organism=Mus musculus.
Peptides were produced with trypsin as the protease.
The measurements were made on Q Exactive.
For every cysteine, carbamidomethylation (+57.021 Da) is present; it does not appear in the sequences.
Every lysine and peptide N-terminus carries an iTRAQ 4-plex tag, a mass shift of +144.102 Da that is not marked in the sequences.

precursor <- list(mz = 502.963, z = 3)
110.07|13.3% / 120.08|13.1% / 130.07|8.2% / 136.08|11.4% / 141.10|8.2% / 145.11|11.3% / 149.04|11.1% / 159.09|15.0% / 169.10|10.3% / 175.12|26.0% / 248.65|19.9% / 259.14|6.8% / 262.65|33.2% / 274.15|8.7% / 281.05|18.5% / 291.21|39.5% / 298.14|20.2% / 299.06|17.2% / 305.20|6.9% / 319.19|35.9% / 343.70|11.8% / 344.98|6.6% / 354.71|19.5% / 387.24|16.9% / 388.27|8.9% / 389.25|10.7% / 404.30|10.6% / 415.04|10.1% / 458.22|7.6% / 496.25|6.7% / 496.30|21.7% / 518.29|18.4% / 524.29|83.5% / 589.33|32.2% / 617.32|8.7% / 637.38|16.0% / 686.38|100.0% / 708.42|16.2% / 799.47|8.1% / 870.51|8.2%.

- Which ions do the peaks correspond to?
  y1+ (175.12), y3+ (389.25), y4+ (518.29), y5+ (589.33), y6+ (686.38), y6++ (343.70), y7+ (799.47), y8+ (870.51), b1+ (274.15), b2+ (387.24), b3+ (524.29), b3++ (262.65), b4+ (637.38), b4++ (319.19), b5+ (708.42), b5++ (354.71), y2-NH3+ (259.14), a3+ (496.30), int(PA-CO) (141.10), int(PA) (169.10), int(PAE) (298.14), Imm-H (110.07), tag ion (145.11)

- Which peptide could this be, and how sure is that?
  ELHLAIPAEITR, 99%

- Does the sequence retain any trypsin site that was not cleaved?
  Zero missed sites.

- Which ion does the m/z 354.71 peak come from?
  The peak at m/z 354.71 belongs to b5++, i.e. the first 5 residues (ELHLA), charge 2+.

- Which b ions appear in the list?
  b1, b2, b3, b4 and b5.

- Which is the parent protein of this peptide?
  Izumo sperm-egg fusion protein 4 (Izumo4, D3Z690), residues 72 to 83.